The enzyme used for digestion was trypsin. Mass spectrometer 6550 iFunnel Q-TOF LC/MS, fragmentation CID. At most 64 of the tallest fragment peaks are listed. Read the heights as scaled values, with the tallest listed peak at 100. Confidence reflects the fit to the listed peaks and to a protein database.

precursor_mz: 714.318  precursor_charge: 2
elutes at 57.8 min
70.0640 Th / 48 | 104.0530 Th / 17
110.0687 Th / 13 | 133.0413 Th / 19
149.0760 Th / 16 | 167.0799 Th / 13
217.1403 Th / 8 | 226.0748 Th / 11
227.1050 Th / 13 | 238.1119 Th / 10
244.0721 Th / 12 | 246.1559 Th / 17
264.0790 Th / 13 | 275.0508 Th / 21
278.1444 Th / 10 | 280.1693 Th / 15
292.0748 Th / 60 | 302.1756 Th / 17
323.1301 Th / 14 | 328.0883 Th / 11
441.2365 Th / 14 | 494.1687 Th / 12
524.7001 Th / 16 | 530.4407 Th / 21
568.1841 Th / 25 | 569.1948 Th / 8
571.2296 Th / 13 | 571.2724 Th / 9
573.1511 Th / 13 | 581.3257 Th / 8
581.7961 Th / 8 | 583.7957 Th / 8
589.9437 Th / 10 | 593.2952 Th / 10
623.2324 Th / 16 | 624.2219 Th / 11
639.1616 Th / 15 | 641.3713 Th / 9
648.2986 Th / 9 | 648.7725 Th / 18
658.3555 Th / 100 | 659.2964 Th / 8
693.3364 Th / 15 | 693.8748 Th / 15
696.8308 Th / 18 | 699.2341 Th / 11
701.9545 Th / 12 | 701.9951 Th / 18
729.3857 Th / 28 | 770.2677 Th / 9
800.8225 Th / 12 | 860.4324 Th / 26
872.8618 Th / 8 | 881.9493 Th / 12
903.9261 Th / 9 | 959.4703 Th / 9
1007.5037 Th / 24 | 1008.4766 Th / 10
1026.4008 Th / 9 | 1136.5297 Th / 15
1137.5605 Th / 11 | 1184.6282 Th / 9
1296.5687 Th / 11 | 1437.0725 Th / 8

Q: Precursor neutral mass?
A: Applying (m/z − 1.00728) × 2 yields 1426.621 Da.

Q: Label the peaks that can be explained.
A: y(2) +AR = 246.1559; y(6) = 658.3555; y(7) +A = 729.3857; y(8) +M = 860.4324; y(9) +F = 1007.5037; y(10) +E = 1136.5297; y(11) +C(cam) = 1296.5687; b(2) +MC(cam) = 292.0748; b(4) +EF = 568.1841; b(5) +M = 699.2341; b(6) +A = 770.2677; a(2) = 264.0790; imm(P) = 70.0640; imm(M) = 104.0530; imm(C(cam)) = 133.0413

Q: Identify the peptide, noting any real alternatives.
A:
1. MC(cam)EFMAPSLDAR (probable, 90%)

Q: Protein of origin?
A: Stilbene synthase (STS2, A0A1W6GW47), residues 86 to 97; it is shared, with other genes numbering 1.

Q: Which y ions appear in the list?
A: y2, y6, y7, y8, y9, y10 and y11.

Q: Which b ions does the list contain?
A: b2, b4, b5 and b6.